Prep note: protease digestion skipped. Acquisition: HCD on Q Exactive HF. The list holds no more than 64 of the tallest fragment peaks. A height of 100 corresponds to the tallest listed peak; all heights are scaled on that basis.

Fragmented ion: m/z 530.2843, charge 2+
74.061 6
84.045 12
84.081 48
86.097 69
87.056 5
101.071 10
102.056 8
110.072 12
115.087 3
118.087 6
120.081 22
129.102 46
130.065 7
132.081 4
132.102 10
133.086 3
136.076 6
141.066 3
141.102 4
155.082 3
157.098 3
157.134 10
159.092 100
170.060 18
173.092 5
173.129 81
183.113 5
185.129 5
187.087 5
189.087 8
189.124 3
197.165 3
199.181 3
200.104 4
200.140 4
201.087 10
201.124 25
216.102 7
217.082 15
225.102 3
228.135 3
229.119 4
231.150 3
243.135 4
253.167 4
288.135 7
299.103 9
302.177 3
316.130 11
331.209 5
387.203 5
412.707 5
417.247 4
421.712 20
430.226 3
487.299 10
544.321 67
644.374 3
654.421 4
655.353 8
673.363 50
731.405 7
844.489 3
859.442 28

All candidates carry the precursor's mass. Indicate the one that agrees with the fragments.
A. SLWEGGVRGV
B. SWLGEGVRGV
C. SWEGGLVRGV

Result: A, SLWEGGVRGV. Count the b and y ions that match: 9 for A, 5 for B and 2 for C.

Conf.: confident, 99%
Fragment ions: {"Imm-E-18": 84.045, "Imm-L/I": 86.097, "Imm-E": 102.056, "y1": 118.087, "y2-18": 157.098, "Imm-W": 159.092, "a2": 173.129, "b2-18": 183.113, "b2": 201.124, "internal WE-28": 288.135, "internal WE": 316.130, "y3": 331.209, "b3": 387.203, "y8-17^2": 421.712, "y8^2": 430.226, "y5": 487.299, "y6": 544.321, "y7-18": 655.353, "y7": 673.363, "y8": 859.442}